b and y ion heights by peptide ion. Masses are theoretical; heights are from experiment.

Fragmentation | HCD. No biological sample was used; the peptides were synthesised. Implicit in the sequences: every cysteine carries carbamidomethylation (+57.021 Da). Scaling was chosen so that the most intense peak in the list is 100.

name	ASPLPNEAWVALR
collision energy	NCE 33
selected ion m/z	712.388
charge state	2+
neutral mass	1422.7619
(159.076,3) <b2>
(175.119,6) <y1>
(256.129,11) <b3>
(288.203,2) <y2>
(358.216,1) <y6++>
(359.240,7) <y3>
(369.213,5) <b4>
(458.309,8) <y4>
(466.266,1) <b5>
(479.759,1) <y8++>
(528.285,56) <y9++>
(584.827,4) <y10++>
(633.354,5) <y11++>
(644.388,12) <y5>
(676.870,2) <y12++>
(709.352,1) <b7>
(715.425,12) <y6>
(780.389,1) <b8>
(844.468,9) <y7>
(958.510,11) <y8>
(1055.563,100) <y9>
(1168.647,5) <y10>
(1249.658,1) <b12>
(1265.700,4) <y11>

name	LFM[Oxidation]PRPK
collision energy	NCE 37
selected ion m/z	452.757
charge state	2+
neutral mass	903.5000
(147.113,3) <y1>
(244.166,8) <y2>
(249.163,2) <y4++>
(261.160,18) <b2>
(322.681,6) <y5++>
(396.215,3) <y6++>
(400.267,3) <y3>
(408.195,2) <b3>
(497.319,100) <y4>
(644.355,36) <y5>
(791.423,11) <y6>

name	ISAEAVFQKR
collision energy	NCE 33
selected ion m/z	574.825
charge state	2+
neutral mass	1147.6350
(175.119,27) <y1>
(201.123,39) <b2>
(272.160,8) <b3>
(303.214,11) <y2>
(339.208,5) <y5++>
(374.727,23) <y6++>
(401.203,10) <b4>
(431.272,19) <y3>
(439.248,23) <y7++>
(472.240,9) <b5>
(474.767,54) <y8++>
(518.283,100) <y9++>
(571.309,2) <b6>
(578.341,82) <y4>
(677.409,61) <y5>
(718.377,1) <b7>
(748.446,84) <y6>
(877.489,49) <y7>
(948.526,59) <y8>
(1035.558,60) <y9>

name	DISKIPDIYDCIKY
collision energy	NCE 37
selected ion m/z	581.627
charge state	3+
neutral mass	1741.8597
(182.081,25) <y1>
(229.118,33) <b2>
(310.176,100) <y2>
(316.150,12) <b3>
(385.208,1) <b7++>
(423.260,14) <y3>
(431.194,3) <y6++>
(444.245,30) <b4>
(523.282,9) <b9++>
(557.329,81) <b5>
(583.291,34) <y4>
(593.776,8) <y9++>
(650.318,1) <y10++>
(654.382,13) <b6>
(698.318,51) <y5>
(717.353,2) <b12++>
(769.409,46) <b7>
(861.381,33) <y6>
(882.493,16) <b8>
(974.465,9) <y7>
(1089.492,5) <y8>
(1160.583,1) <b10>
(1186.545,36) <y9>
(1299.629,2) <y10>

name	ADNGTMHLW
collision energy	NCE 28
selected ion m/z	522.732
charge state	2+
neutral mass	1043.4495
(187.071,97) <b2>
(205.097,66) <y1>
(301.114,18) <b3>
(318.181,22) <y2>
(358.136,8) <b4>
(372.679,4) <y6++>
(429.700,14) <y7++>
(455.240,42) <y3>
(459.183,4) <b5>
(487.213,6) <y8++>
(586.281,51) <y4>
(687.328,29) <y5>
(727.283,10) <b7>
(744.350,86) <y6>
(840.367,25) <b8>
(858.393,100) <y7>
(973.420,26) <y8>

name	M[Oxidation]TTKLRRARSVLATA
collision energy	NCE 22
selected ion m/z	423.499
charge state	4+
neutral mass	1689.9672
(191.103,6) <y2>
(249.090,1) <b2>
(394.735,2) <y8++>
(406.568,1) <b10+++>
(439.591,1) <b11+++>
(474.292,1) <y5>
(477.286,4) <b12+++>
(481.635,3) <y13+++>
(500.965,60) <b13+++>
(515.318,4) <y14+++>
(534.647,100) <b14+++>
(715.425,1) <b12++>
(750.943,1) <b13++>

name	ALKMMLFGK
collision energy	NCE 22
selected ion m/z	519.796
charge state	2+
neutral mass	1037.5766
(147.113,5) <y1>
(185.128,18) <b2>
(204.134,12) <y2>
(313.223,6) <b3>
(351.203,9) <y3>
(427.735,100) <y7++>
(444.264,11) <b4>
(464.287,6) <y4>
(484.277,21) <y8++>
(575.304,4) <b5>
(595.327,17) <y5>
(688.388,7) <b6>
(726.368,57) <y6>
(835.457,7) <b7>
(854.463,43) <y7>
(892.478,3) <b8>

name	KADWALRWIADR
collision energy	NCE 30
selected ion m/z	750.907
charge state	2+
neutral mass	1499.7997
(175.119,63) <y1>
(200.139,1) <b2>
(290.146,2) <y2>
(315.166,4) <b3>
(361.183,3) <y3>
(474.267,2) <y4>
(501.246,1) <b4>
(572.283,2) <b5>
(593.828,100) <y9++>
(606.338,1) <b10++>
(651.341,7) <y10++>
(660.346,7) <y5>
(663.851,5) <b11++>
(685.367,2) <b6>
(686.860,3) <y11++>
(841.468,3) <b7>
(1140.631,2) <b9>
(1326.695,23) <b11>

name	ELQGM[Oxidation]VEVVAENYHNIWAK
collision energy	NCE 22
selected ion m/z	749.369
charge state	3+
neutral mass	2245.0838
(147.113,6) <y1>
(243.134,3) <b2>
(371.193,4) <b3>
(623.304,7) <y10++>
(672.838,13) <y11++>
(722.373,36) <y12++>
(786.894,44) <y13++>
(836.428,39) <y14++>
(909.946,12) <y15++>
(938.457,100) <y16++>
(1002.486,34) <y17++>

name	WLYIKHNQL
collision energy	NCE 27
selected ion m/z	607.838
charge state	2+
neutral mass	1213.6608
(300.171,29) <b2>
(458.256,19) <y7++>
(463.234,18) <b3>
(511.262,19) <y4>
(514.798,19) <y8++>
(542.290,22) <b8++>
(639.357,17) <y5>
(752.441,30) <y6>
(915.505,100) <y7>
(1028.589,14) <y8>